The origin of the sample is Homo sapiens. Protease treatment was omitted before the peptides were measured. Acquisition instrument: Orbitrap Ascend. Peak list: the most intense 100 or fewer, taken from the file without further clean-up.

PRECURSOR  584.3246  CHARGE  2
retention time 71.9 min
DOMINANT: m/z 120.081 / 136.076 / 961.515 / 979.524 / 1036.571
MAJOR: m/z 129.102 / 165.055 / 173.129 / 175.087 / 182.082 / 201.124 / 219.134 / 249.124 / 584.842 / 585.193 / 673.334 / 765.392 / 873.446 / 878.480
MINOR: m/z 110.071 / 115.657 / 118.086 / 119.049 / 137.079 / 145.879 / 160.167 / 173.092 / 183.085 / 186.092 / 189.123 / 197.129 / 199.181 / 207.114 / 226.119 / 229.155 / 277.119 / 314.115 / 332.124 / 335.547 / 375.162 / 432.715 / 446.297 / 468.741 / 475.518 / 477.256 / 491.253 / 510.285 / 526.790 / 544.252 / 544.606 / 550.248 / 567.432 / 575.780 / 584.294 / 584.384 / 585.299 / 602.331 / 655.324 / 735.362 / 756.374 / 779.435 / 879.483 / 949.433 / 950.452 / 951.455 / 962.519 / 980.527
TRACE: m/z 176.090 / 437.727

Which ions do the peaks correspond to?
189.123 [y2 +VA]; 779.435 [y7]; 602.331 [b5]; 765.392 [b6 +Y]; 878.480 [b7 +I]; 979.524 [b8 +T]; 961.515 [b8-H2O]; 136.076 [Y immonium]; 137.079 [Y immonium 13C]; 879.483 [b7 13C]; 962.519 [b8-H2O 13C]; 980.527 [b8 13C]

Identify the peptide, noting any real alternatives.
KPYNVYITVA
Confidence in the match: confident, 99%

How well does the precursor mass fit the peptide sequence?
From the calculated m/z, 584.3241, an error of +0.9 ppm follows.